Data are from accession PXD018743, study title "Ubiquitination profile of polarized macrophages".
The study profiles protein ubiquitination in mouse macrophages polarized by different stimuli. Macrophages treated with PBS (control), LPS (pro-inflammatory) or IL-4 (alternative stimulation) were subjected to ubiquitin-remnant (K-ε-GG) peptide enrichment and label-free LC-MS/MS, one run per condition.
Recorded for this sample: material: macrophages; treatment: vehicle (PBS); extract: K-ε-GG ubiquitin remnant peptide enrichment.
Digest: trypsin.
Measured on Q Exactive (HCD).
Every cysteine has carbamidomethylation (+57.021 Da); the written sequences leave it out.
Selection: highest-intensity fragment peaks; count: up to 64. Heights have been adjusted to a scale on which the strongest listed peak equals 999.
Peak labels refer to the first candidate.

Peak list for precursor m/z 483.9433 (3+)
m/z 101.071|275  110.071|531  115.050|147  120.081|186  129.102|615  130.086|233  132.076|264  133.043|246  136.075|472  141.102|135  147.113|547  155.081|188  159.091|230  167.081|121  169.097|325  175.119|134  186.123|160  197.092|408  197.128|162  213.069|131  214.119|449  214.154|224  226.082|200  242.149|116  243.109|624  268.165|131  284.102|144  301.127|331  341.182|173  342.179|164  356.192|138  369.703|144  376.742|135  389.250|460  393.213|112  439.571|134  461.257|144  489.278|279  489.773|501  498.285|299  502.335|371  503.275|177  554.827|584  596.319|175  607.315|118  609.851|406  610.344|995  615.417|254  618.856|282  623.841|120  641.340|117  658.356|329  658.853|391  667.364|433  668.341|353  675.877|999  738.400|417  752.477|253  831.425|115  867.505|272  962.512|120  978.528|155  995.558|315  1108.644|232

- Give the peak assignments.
  101.071 (immonium Q); 110.071 (immonium H); 129.102 (y1-H2O); 130.086 (y1-NH3); 147.113 (y1); 186.123 (a2); 197.092 (b2-NH3); 214.119 (b2); 214.154 (internal QI-CO); 242.149 (internal QI); 243.109 (internal NQ); 342.179 (b3); 356.192 (internal NQI); 376.742 (y5²⁺); 389.250 (y2); 489.278 (y7-H2O²⁺); 489.773 (y7-NH3²⁺); 498.285 (y7²⁺); 502.335 (y3); 554.827 (y8²⁺); 609.851 (y9-H2O²⁺); 610.344 (y9-NH3²⁺); 615.417 (y4); 618.856 (y9²⁺); 667.364 (y10-NH3²⁺); 675.877 (y10²⁺); 752.477 (y5); 867.505 (y6); 978.528 (y7-NH3); 995.558 (y7); 1108.644 (y8)

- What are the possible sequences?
  VNQIQDHLLK[+114.0429]K, very strong, 99%

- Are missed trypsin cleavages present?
  No.

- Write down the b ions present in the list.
  b2 and b3.

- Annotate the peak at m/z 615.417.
  The annotation at m/z 615.417 is y4, which stands for the last 4 residues (LLKK), charge 1+.